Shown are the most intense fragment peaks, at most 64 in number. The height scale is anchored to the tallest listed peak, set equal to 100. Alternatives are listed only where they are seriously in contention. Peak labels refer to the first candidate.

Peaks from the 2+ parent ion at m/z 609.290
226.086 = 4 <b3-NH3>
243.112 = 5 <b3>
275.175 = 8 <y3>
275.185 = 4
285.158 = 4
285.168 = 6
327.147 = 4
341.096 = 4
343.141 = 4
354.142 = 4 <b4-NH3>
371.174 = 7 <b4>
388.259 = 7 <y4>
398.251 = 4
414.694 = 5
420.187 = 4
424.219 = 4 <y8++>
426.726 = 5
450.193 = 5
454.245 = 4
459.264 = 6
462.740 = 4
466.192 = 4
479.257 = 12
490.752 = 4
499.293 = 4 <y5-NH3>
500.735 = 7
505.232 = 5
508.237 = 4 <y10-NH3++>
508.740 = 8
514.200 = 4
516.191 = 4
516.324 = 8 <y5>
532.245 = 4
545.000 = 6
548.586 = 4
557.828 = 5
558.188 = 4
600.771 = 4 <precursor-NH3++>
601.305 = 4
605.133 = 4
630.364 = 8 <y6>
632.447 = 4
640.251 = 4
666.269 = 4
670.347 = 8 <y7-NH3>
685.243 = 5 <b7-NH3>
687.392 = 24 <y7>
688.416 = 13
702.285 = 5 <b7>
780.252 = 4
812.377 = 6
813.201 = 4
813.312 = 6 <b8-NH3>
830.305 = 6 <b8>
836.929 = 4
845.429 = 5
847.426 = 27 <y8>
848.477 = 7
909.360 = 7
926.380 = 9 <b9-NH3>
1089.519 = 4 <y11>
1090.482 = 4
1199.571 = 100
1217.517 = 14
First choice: QGGQC[Carbamidomethyl]GNQIGAK (99%)
Explained intensity: 34%
Observed mass: 1216.565 Da

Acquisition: The sample originates from Arabidopsis thaliana. Conditions of this sample: material: seedlings; time: 10 days; extract: anti-GFP immunoprecipitation. Cleavage enzyme: trypsin. Mass spectrometer: timsTOF Pro. Fragmentation method: CID.